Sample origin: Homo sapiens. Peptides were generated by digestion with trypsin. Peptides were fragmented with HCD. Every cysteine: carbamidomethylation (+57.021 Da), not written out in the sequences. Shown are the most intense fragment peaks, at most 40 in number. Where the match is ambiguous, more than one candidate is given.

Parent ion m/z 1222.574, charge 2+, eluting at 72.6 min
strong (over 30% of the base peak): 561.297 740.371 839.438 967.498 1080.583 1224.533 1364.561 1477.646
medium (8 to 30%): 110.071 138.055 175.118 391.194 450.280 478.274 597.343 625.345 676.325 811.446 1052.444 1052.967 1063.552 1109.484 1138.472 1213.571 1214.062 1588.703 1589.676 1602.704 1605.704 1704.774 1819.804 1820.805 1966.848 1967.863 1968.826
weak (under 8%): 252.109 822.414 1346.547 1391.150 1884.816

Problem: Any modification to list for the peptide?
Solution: Negative.

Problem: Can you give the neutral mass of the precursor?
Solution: 2443.133 Da, obtained as 2 × (m/z − 1.00728).

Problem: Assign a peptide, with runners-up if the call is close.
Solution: ILNHFDVQLPESMEDDGLSER
Confidence in the match: near certain
Could also be: nothing close

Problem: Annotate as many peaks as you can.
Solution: 110.071 -> imm(H); 175.118 -> y1; 252.109 -> internal NH; 391.194 -> y3; 450.280 -> a4; 478.274 -> b4; 561.297 -> y5; 625.345 -> b5; 676.325 -> y6; 740.371 -> b6; 811.446 -> a7; 822.414 -> b7-NH3; 839.438 -> b7; 967.498 -> b8; 1063.552 -> b9-NH3; 1080.583 -> b9; 1109.484 -> y19++; 1138.472 -> y10; 1213.571 -> prec-H2O++; 1214.062 -> prec-NH3++; 1346.547 -> y12-H2O; 1364.561 -> y12; 1477.646 -> y13; 1605.704 -> y14; 1704.774 -> y15; 1819.804 -> y16; 1820.805 -> y16 isotope; 1966.848 -> y17; 1967.863 -> y17 isotope

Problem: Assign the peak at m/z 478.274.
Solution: The peak at m/z 478.274 is b4: the first 4 residues (ILNH), charge 1+.

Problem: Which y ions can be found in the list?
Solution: y1, y3, y5, y6, y10, y12, y13, y14, y15, y16, y17 and y19.

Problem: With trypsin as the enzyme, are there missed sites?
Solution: None were missed.